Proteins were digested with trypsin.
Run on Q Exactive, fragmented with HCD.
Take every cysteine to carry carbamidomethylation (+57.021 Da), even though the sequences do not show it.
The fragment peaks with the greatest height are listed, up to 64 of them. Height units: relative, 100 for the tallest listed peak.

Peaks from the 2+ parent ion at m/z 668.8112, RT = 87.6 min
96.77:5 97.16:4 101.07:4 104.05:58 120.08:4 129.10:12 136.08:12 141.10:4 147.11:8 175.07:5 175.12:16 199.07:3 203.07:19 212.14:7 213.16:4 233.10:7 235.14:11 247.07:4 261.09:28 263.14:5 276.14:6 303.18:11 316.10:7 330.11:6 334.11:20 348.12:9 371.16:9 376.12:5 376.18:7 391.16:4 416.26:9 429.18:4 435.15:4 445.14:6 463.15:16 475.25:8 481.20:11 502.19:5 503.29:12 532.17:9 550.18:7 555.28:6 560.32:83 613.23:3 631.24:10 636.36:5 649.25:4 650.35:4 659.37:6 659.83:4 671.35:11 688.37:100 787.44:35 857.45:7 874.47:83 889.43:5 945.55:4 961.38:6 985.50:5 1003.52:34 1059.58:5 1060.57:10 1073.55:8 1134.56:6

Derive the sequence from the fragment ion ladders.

Converting the precursor at m/z 668.8112 (2+) to neutral mass gives 1335.608 Da.

y series, read from the C-terminus, beginning at water plus a proton (19.018):
y1 175.12: +156.10 = R
y2 303.18: +128.06 = Q
y3 416.26: +113.08 = L/I
y4 503.29: +87.03 = S
y5 560.32: +57.03 = G
y6 688.37: +128.05 = Q
y7 787.44: +99.07 = V
y8 874.47: +87.03 = S
y9 1003.52: +129.05 = E
y10 1134.56: +131.04 = M
Last y ion to MH+: 202.06 = tentatively D + S, order unknown

The b-ion series, read from the N-terminus, with a start of 1.007 (one proton):
b2 203.07: +202.06 = tentatively A + M, or D + S, order unknown
b3 334.11: +131.04 = M
b4 463.15: +129.04 = E
b5 550.18: +87.03 = S
b6 649.25: +99.07 = V

So far the sequence reads [gap 202.06]MESVQGSLQR, with masses in place of the unread parts. I and L are not distinguished.

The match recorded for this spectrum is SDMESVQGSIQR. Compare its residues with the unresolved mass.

SD weighs 202.059, for the gap of 202.06.
Calculated mass 1335.609 Da; observed 1335.608 Da.

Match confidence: confident
Fragment assignments: 101.07 [Imm-Q], 104.05 [Imm-M], 175.07 [a2], 175.12 [y1], 203.07 [b2], 233.10 [internal ME-CO], 247.07 [internal DM], 261.09 [internal ME], 303.18 [y2], 316.10 [b3-H2O], 330.11 [internal MES-H2O], 334.11 [b3], 348.12 [internal MES], 376.12 [internal DME], 416.26 [y3], 435.15 [a4], 445.14 [b4-H2O], 463.15 [b4], 503.29 [y4], 532.17 [b5-H2O], 550.18 [b5], 560.32 [y5], 631.24 [b6-H2O], 649.25 [b6], 671.35 [y6-NH3], 688.37 [y6], 787.44 [y7], 857.45 [y8-NH3], 874.47 [y8], 985.50 [y9-H2O], 1003.52 [y9], 1134.56 [y10]